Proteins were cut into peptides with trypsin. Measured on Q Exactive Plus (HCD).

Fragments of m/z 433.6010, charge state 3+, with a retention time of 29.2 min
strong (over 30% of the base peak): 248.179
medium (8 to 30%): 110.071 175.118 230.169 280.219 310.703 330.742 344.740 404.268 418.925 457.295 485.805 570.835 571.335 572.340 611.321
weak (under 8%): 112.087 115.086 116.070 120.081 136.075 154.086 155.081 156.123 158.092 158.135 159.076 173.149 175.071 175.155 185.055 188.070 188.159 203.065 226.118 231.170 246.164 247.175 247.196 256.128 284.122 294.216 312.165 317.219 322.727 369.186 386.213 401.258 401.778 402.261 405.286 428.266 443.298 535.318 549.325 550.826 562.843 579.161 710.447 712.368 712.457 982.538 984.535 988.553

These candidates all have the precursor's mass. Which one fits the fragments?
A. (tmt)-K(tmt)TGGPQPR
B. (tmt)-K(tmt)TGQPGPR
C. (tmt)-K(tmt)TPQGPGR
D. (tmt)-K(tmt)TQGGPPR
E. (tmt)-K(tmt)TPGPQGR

Candidate C. b and y ions that find a matching peak: 6 for A, 7 for B, 9 for C, 6 for D and 6 for E.

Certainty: secure
Peak assignments: 112.087 imm. R-NH3, 158.092 y(1)-NH3, 175.118 y(1), 230.169 tag ion, 294.216 b(1)^2, 312.165 y(3)-NH3, 344.740 b(2)^2, 369.186 y(4)-NH3, 386.213 y(4), 457.295 b(4)^2, 485.805 b(5)^2, 562.843 b(7)^2, 611.321 y(6), 712.368 y(7)